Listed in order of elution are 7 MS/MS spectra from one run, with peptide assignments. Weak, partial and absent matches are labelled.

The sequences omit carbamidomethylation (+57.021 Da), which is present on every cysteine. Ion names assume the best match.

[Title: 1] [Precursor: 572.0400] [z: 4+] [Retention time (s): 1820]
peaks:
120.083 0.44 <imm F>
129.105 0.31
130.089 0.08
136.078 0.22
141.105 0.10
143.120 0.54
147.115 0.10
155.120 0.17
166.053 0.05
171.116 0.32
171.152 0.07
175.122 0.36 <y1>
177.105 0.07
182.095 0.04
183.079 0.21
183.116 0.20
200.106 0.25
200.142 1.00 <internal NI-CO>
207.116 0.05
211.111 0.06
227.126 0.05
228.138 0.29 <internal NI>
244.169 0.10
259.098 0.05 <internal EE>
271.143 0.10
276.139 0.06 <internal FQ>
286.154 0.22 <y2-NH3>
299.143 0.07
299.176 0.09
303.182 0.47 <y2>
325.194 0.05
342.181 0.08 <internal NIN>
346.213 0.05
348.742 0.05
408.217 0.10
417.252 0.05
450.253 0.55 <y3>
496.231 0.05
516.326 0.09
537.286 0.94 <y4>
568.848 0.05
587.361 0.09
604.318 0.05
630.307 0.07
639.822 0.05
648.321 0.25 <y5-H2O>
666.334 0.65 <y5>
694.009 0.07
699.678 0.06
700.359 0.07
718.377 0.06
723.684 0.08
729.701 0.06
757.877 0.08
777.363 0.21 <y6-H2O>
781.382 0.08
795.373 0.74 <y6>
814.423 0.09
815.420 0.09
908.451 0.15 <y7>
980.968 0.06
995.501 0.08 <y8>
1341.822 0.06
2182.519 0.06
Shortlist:
- [+42.0106]-ELFTKKNINCSIEESFQR, probable
Mods: acetylation on the N-terminus
Backbone bonds with an ion: 8 of 17
Protein match: Hydroxymethylglutaryl-CoA lyase, mitochondrial (HMGCL, P35914)

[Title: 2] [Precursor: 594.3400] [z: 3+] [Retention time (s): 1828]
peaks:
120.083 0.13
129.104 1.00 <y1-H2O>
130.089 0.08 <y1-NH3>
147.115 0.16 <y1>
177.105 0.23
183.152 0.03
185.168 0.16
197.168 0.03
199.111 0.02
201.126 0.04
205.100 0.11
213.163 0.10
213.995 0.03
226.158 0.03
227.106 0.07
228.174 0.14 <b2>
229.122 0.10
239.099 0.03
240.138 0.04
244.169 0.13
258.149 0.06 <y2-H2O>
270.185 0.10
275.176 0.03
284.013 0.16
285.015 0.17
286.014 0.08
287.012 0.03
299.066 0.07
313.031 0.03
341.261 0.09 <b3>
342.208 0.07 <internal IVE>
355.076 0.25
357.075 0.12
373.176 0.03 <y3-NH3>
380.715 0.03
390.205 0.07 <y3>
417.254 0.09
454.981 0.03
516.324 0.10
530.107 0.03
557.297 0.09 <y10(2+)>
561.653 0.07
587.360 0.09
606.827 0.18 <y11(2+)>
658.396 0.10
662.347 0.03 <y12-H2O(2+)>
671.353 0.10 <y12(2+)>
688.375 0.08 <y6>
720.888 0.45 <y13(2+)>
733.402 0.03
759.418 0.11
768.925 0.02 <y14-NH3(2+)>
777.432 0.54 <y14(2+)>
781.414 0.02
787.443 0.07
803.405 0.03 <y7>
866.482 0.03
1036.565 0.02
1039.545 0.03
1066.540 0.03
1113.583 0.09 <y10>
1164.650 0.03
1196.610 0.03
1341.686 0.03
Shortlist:
- VKIVEVGPRDGLQNEK, secure
Mods: none
Backbone bonds with an ion: 9 of 15

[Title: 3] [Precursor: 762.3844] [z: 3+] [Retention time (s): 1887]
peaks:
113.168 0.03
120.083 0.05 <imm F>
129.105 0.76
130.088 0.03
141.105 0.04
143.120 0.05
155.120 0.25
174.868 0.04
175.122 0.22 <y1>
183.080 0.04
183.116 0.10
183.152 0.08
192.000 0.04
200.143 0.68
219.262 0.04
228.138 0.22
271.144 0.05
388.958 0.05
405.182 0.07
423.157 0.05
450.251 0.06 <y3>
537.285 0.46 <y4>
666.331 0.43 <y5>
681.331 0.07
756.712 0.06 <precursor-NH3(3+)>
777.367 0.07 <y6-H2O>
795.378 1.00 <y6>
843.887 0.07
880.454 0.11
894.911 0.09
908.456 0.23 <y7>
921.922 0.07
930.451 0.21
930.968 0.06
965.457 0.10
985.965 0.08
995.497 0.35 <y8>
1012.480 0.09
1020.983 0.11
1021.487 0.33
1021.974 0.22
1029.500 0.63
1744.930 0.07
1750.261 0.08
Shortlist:
- [+42.0106]-ELFTKKNINCSIEESFQR, probable
Mods: acetylation on the N-terminus
Backbone bonds with an ion: 7 of 17
Protein match: Hydroxymethylglutaryl-CoA lyase, mitochondrial (HMGCL, P35914)

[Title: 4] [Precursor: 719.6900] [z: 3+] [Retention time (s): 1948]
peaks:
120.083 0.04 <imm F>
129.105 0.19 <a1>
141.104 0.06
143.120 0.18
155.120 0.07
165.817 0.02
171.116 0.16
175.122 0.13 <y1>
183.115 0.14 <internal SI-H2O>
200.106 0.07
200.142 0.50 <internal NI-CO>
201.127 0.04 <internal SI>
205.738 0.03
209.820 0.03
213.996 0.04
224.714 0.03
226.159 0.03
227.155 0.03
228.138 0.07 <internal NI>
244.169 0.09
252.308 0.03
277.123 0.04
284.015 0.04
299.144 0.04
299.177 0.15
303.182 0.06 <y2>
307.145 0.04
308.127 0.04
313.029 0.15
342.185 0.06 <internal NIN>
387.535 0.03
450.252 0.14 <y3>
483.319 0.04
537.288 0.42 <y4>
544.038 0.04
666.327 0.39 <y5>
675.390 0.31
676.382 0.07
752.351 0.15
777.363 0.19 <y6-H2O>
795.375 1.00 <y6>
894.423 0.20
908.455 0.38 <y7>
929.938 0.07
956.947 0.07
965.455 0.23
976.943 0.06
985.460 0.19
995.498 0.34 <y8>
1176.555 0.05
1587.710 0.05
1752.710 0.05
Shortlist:
- [+43.0058]-LFTKKNINCSIEESFQR, probable
Mods: carbamylation on the N-terminus
Backbone bonds with an ion: 8 of 16
Protein match: Hydroxymethylglutaryl-CoA lyase, mitochondrial (HMGCL, P35914)

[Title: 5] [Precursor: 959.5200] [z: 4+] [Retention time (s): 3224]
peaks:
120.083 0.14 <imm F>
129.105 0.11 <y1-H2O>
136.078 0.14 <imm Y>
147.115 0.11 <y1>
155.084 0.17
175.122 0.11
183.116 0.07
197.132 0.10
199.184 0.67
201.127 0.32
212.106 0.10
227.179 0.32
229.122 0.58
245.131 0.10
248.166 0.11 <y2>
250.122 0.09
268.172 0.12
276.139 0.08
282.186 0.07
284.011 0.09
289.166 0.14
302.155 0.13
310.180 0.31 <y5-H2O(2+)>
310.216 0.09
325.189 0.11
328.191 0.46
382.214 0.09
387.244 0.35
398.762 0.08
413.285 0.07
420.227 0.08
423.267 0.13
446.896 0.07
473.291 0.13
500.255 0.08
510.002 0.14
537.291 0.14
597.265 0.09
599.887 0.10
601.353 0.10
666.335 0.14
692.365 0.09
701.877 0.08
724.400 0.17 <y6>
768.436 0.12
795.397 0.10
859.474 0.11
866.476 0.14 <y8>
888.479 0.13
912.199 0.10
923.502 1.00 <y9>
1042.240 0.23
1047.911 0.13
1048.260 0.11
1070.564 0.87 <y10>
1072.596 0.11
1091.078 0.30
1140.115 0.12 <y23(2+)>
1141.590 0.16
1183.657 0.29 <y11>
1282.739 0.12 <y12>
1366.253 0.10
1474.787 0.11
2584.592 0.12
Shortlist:
- [+42.0106]-GINYPVLTPNLKGFEAAVAAGAKEVVIFGAASELFTK, uncertain

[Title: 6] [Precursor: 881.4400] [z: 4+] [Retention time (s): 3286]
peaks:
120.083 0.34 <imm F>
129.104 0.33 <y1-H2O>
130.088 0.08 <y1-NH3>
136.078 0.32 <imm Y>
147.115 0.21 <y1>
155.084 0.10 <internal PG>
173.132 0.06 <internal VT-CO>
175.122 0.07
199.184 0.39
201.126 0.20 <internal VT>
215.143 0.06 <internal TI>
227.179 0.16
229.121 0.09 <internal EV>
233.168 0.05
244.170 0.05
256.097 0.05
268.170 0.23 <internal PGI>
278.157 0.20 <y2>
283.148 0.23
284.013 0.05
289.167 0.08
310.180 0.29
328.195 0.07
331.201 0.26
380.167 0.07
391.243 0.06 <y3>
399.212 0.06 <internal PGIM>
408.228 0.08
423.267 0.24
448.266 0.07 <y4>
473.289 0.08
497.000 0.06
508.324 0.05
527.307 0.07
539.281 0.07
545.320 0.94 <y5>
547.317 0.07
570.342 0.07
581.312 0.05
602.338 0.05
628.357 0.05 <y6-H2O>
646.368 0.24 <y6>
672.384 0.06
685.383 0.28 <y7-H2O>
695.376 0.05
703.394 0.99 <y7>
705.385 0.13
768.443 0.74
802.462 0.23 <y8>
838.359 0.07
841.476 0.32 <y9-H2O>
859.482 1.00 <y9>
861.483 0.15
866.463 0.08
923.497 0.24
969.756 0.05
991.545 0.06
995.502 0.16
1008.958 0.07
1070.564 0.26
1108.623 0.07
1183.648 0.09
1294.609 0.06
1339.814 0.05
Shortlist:
- [+43.0058]-KVAEVTKKFYSMGCYEISLGDTIGVGTPGIMK, probable
Mods: carbamylation on the N-terminus
Backbone bonds with an ion: 9 of 31
Protein match: Hydroxymethylglutaryl-CoA lyase, mitochondrial (HMGCL, P35914)

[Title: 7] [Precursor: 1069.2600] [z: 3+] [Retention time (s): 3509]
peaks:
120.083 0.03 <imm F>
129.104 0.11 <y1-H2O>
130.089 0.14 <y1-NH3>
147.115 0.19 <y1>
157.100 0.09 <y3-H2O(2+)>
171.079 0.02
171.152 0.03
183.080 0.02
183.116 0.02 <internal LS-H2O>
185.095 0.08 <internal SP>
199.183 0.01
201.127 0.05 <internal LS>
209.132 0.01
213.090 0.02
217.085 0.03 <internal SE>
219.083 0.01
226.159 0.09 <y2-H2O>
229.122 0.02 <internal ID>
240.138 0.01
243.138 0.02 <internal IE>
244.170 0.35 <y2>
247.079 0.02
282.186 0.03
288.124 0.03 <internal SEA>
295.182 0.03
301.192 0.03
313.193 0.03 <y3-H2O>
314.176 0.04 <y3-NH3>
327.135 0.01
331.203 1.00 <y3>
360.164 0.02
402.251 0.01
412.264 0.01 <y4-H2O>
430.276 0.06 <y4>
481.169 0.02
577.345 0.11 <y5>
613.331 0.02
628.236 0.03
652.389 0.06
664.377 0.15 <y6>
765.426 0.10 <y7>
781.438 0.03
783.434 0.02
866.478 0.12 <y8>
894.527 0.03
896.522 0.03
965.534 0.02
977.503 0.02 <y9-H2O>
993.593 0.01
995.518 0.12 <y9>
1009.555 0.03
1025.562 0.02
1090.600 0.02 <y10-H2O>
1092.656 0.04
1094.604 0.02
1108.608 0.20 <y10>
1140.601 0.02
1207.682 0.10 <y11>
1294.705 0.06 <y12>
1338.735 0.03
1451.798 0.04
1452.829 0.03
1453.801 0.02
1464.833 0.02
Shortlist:
- VSTPVKIKLIDM[+15.9949]LSEAGLSVIETTSFVSPK, probable
Mods: oxidation on M12
Backbone bonds with an ion: 12 of 29
Protein match: Hydroxymethylglutaryl-CoA lyase, mitochondrial (HMGCL, P35914)

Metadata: The sample analysed here came from Homo sapiens. The method of fragmentation was HCD.